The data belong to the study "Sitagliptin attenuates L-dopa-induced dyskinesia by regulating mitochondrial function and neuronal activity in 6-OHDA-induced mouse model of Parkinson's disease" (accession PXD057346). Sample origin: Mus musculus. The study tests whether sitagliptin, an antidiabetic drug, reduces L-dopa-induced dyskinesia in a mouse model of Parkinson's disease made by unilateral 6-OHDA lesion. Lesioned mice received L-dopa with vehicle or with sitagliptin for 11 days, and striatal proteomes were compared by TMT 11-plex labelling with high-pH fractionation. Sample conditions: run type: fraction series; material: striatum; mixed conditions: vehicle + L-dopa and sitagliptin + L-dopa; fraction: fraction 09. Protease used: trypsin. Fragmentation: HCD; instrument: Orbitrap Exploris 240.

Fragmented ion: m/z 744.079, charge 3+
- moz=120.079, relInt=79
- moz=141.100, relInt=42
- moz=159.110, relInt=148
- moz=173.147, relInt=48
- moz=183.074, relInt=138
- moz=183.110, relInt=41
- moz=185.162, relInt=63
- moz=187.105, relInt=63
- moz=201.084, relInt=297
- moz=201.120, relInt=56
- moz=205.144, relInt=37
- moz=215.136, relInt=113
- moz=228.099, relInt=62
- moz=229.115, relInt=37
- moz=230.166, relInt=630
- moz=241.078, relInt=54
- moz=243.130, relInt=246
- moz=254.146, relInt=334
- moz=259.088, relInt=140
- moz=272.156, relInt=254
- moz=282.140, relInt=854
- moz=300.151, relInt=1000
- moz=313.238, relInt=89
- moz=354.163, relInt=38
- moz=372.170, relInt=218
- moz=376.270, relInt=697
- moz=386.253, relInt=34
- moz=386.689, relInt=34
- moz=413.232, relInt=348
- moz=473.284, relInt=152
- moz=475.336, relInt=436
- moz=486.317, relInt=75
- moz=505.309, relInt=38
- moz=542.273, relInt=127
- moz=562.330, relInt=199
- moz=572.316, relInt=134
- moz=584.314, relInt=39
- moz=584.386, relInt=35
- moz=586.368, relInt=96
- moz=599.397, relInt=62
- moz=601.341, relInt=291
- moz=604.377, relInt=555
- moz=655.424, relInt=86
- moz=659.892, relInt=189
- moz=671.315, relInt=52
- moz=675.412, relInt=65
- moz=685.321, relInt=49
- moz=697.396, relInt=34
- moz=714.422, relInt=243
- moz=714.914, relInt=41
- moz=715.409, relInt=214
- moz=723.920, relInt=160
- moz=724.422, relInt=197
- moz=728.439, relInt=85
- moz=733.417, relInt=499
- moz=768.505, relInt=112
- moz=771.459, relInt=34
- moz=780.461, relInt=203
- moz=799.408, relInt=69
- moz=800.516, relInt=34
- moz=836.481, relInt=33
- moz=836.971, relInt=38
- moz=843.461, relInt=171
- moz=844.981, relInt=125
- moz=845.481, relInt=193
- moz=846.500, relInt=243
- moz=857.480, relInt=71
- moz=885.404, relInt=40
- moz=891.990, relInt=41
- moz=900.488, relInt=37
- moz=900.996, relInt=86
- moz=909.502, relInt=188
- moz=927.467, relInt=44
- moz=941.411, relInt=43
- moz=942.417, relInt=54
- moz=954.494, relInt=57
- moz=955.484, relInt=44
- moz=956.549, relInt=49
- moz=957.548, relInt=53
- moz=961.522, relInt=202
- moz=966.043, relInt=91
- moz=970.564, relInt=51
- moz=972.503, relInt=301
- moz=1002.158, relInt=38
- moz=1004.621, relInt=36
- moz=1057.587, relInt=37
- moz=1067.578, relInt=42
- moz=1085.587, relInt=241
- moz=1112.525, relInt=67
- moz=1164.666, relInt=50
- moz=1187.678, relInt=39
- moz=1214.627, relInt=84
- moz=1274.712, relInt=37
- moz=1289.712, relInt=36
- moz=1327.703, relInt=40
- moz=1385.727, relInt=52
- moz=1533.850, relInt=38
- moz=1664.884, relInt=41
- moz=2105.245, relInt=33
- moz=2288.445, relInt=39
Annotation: y1+ +K(tmt) (376.27); y2+ +V (475.34); y3+ +E (604.38); y4+ +E (733.42); y5+ +L (846.50); y6+ +D (961.52); y7++ +K(tmt) (659.89); y8++ +Q (723.92); y9++ +L (780.46); y10++ +E (844.98); y11++ +E (909.50); y12++ +L (966.04); b2+ +(ac)-AS (201.08); b3+ +V (300.15); b4+ +L (413.23); b5+ +E (542.27); b6+ +E (671.32); y3-H2O+ (586.37); y4-H2O+ (715.41); y8-H2O++ (714.91); y9-H2O++ (771.46); y11-H2O++ (900.49); y11-NH3++ (901.00); b2-H2O+ (183.07); b3-H2O+ (282.14); a3+ (272.16); int SV-CO (159.11); int SV (187.11); int DL-CO (201.12); int LE-CO (215.14); int DL (229.12); int EE-H2O (241.08); int LE (243.13); int EE (259.09); int LEE-H2O (354.16); int LEE (372.17); int K(tmt)D (473.28); int QK(tmt) (486.32); int LQK(tmt) (599.40); int QK(tmt)D (601.34); int LQK(tmt)D (714.42); int ELQK(tmt) (728.44); cleaved tag (230.17); y8++ isotope (724.42); y10++ isotope (845.48)
Suggested sequence: (ac)-ASVLEELQK(tmt)DLEEVK(tmt)
Posterior probability: 99%
Elemental formula: C93[13C]8H170N20[15N]2O33
Calculated mass: 2229.2510 Da
Cleavages seen: 13 of 14
Organism: Mus musculus
Observed mass: 2229.215 Da
Order not fixed by the main ion series: A1-S2